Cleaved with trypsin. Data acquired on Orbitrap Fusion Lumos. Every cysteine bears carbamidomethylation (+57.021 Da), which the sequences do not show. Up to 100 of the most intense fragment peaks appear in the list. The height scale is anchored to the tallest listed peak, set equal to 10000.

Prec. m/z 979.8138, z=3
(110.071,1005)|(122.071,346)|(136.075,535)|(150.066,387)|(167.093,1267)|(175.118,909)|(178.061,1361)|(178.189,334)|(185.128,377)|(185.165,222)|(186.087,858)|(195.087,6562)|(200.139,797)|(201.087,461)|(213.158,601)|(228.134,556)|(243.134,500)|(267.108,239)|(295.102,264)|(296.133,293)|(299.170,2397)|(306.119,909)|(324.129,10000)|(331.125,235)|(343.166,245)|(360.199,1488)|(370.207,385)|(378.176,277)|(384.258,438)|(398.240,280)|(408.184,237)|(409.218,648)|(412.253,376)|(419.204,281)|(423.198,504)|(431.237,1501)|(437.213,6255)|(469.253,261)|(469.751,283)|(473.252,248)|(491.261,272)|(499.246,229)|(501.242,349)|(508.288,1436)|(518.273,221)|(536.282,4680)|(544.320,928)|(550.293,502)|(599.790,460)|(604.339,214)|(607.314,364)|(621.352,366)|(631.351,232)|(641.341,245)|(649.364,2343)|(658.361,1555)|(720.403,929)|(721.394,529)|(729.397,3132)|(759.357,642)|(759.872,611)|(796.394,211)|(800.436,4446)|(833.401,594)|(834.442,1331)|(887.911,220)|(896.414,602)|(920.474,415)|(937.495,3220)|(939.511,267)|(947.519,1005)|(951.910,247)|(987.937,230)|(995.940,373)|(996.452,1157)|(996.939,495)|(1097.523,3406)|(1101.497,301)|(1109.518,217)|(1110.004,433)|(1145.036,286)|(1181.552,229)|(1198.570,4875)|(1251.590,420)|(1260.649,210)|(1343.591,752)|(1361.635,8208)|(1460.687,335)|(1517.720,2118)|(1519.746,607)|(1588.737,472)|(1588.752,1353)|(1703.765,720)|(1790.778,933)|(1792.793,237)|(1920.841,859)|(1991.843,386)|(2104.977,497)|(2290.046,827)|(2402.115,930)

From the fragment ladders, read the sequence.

The precursor has m/z 979.8138 and charge 3+, which gives a neutral mass of 2936.420 Da.

Starting from water plus a proton (19.018), the y series reads from the C-terminus:
y1 175.118: +156.100 = R
y3 360.199: +185.081 = a gap that may be A + N, or G + Q (this step gives no order)
y4 431.237: +71.038 = A
y5 544.320: +113.083 = L/I
y6 658.361: +114.041 = N
y7 729.397: +71.036 = A
y8 800.436: +71.039 = A
y9 937.495: +137.059 = H
y10 1097.523: +160.028 = C(+57.02)
y11 1198.570: +101.047 = T
y12 1361.635: +163.065 = Y
y13 1460.687: +99.052 = V
y14 1517.720: +57.033 = G
y15 1588.752: +71.032 = A
y16 1703.765: +115.013 = D
y? 2402.115: +698.350 = an open gap
Spacing between the final y ion and MH+: 535.31 = an open gap

b series, read from the N-terminus, starting from a proton (1.007):
b2 195.087: +194.080 = a gap that may be G + H (this step gives no order)
b3 324.129: +129.042 = E
b4 437.213: +113.084 = L/I
b5 536.282: +99.069 = V
b6 649.364: +113.082 = L/I
b7 720.403: +71.039 = A
b8 834.442: +114.039 = N
b9 947.519: +113.077 = L/I

Across the two ladders, b 947.519 to the complement of y 1703.765: 287.15 = a gap that may be M + R (this step gives no order)

Result: [194.080]ELVLANL[287.15]DAGVYTCHAANLA[185.081]R, incomplete where a mass is shown. Leu and Ile weigh the same, so both are written L.

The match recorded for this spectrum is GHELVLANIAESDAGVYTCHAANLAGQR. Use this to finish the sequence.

194.080: GH, 194.080 by calculation
287.15: AES, 287.112 by calculation
185.081: GQ, 185.080 by calculation
Total: 2936.420 Da calculated, 2936.420 Da from the precursor.

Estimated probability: 99%
Peak assignments: 110.071 = imm. H, 136.075 = imm. Y, 167.093 = a2+, 175.118 = y1+, 185.128 = int(LA), 185.165 = int(LV-CO), 186.087 = int(AN), 195.087 = b2+, 200.139 = int(NI-CO), 201.087 = int(AE), 213.158 = int(LV), 228.134 = int(NI), 243.134 = int(EL), 267.108 = int(HE), 296.133 = a3+, 299.170 = int(LAN), 306.119 = b3-H2O+, 324.129 = b3+, 331.125 = int(SDAG), 343.166 = y3-NH3+, 360.199 = y3+, 370.207 = int(ANIA), 398.240 = int(VLAN), 409.218 = b8-NH3++, 412.253 = int(LANI), 419.204 = b4-H2O+, 431.237 = y4+, 437.213 = b4+, 469.253 = y9++, 469.751 = y9++ isotope, 508.288 = a5+, 518.273 = b5-H2O+, 536.282 = b5+, 544.320 = y5+, 599.790 = y11++, 631.351 = b6-H2O+, 641.341 = y6-NH3+, 649.364 = b6+, 658.361 = y6+, 720.403 = b7+, 729.397 = y7+, 759.357 = y14++, 800.436 = y8+, 834.442 = b8+, 920.474 = y9-NH3+, 937.495 = y9+, 947.519 = b9+, 951.910 = y18-NH3++, 995.940 = y19++, 1097.523 = y10+, 1109.518 = y21++, 1145.036 = y22++, 1181.552 = y11-NH3+, 1198.570 = y11+, 1361.635 = y12+, 1460.687 = y13+, 1517.720 = y14+, 1588.752 = y15+, 1703.765 = y16+, 2402.115 = y23+